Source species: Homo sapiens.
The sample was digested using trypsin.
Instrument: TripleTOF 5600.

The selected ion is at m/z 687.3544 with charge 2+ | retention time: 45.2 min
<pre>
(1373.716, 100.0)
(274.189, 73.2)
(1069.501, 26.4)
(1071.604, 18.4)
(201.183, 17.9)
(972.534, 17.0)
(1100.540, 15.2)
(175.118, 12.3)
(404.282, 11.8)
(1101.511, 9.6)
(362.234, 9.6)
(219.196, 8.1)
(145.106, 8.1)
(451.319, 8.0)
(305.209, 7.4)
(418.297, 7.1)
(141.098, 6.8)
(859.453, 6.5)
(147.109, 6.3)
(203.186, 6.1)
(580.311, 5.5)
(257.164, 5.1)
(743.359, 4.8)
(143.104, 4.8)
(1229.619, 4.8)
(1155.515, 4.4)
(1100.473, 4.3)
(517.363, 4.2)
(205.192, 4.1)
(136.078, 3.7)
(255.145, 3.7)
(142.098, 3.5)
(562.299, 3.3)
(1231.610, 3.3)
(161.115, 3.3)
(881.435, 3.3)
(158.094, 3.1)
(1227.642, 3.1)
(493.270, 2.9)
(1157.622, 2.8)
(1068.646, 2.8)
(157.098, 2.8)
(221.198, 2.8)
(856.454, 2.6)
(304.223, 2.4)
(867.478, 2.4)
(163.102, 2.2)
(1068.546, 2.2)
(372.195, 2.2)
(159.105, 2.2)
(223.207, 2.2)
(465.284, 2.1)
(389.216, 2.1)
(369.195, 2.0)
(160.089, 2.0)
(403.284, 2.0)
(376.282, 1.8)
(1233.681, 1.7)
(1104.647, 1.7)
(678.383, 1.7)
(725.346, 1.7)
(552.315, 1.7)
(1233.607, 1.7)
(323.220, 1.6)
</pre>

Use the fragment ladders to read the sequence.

Since the precursor at m/z 687.3544 has charge 2+, its neutral mass is 1372.694 Da.

We read the y series from the C-terminus, starting from water plus a proton (19.018):
y1 175.118: +156.100 = R
y2 274.189: +99.071 = V
y3 389.216: +115.027 = D
y? 881.435: +492.219 = a stretch of undetermined residues
The gap from the last y ion to the whole peptide (MH+) is 492.27, which corresponds to tentatively G + M, or S + T, after taking off the terminal +304.21, order unknown

b-ion series, N-terminus onward, starting at 1.007 (a proton):
b1 362.234: +361.227 = G with the terminal +304.21
b2 493.270: +131.036 = M
b3 580.311: +87.041 = S
b4 743.359: +163.048 = Y
b5 856.454: +113.095 = L/I
b7 1100.540: +244.086 = tentatively D + E, or M(+15.99) + P, order unknown
Last b ion to MH+ minus water: 255.15 = tentatively R + V, order unknown

Between the cleavages of b 856.454 and y 389.216, by the precursor mass: 129.04 = E

Result: [iTRAQ8plex]-GMSYLEDVR, 1372.696 Da (calculated). Telling L from I takes more than these masses.

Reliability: almost certain, 99%
Peak annotations: 136.078 -> imm. Y, 158.094 -> y1-NH3, 175.118 -> y1, 257.164 -> y2-NH3, 274.189 -> y2, 362.234 -> b1, 372.195 -> y3-NH3, 389.216 -> y3, 465.284 -> a2, 493.270 -> b2, 552.315 -> a3, 562.299 -> b3-H2O, 580.311 -> b3, 725.346 -> b4-H2O, 743.359 -> b4, 856.454 -> b5, 881.435 -> y7, 1100.540 -> b7